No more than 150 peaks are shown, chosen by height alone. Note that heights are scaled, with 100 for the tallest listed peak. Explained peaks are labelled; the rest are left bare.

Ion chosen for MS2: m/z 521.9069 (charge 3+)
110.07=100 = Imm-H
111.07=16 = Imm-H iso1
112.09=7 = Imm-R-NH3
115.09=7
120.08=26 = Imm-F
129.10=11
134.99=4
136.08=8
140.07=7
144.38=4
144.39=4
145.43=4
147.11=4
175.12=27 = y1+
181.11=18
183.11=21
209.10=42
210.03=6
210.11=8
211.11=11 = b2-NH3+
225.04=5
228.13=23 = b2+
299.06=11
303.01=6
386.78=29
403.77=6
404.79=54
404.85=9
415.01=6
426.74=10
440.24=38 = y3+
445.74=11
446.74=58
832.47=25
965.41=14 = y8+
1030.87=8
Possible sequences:
1. LNFSHGTHDDHQR [0.90]
Modified residues: none
Formula: C65H94N24O22
Precursor error: +0.9 ppm
Matched intensity: 40%
Precursor neutral mass: 1562.699 Da

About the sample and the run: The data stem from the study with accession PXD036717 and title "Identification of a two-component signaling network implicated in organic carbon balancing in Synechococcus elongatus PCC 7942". Sample organism: Synechococcus elongatus PCC 7942 = FACHB-805. APEX2 proximity labeling with biotin phenol and H2O2, streptavidin enrichment, SDS-PAGE, in-gel trypsin digestion; nanoLC C18 with Easy-nLC 1000, Q Exactive, top-15 DDA with HCD. Conditions of this sample: strain: PCC 7942; material: cells; genotype: sucrose export strain (CscB-SPS); extract: streptavidin-enriched biotinylated proteins; comparison: CikB-APEX2 bait versus parent strain without fusion. Digested with trypsin. Data were collected on Q Exactive. Charge deconvolution was applied to those fragments whose charge was readable.